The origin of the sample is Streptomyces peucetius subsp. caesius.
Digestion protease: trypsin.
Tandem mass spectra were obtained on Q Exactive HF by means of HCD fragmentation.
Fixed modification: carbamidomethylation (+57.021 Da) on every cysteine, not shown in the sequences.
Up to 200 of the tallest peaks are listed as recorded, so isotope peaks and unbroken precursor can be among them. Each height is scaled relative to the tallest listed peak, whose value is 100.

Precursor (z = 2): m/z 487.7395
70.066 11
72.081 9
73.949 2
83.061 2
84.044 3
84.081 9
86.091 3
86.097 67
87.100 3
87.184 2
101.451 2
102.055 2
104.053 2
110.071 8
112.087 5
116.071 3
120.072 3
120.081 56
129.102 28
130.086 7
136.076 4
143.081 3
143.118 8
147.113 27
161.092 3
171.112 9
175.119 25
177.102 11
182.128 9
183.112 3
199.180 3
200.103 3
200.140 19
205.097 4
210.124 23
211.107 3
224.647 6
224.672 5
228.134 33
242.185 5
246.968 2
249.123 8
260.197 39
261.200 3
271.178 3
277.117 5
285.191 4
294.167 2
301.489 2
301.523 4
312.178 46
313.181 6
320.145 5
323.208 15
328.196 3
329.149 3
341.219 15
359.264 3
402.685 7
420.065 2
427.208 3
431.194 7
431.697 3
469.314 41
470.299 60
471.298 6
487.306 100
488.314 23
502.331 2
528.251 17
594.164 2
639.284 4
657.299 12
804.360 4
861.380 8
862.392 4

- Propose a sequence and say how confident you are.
  #1 LGFETDHR, 0.99

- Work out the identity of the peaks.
  imm E-H2O: 84.044
imm L/I: 86.097
imm L/I isotope: 87.100
imm E: 102.055
imm H: 110.071
imm R-NH3: 112.087
imm F: 120.081
a(2): 143.118
b(2): 171.112
y(1): 175.119
y(2)-H2O: 294.167
y(2): 312.178
y(2) isotope: 313.181
y(5)-H2O^2: 320.145
y(5)^2: 329.149
y(6)^2: 402.685
y(3): 427.208
y(7)^2: 431.194
y(7)^2 isotope: 431.697
y(4): 528.251
y(5)-H2O: 639.284
y(5): 657.299
y(6): 804.360
y(7): 861.380

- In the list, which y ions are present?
  y1, y2, y3, y4, y5, y6 and y7.

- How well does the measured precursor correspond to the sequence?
  Computed m/z 487.7381, giving +2.8 ppm error.

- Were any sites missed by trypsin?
  It has none.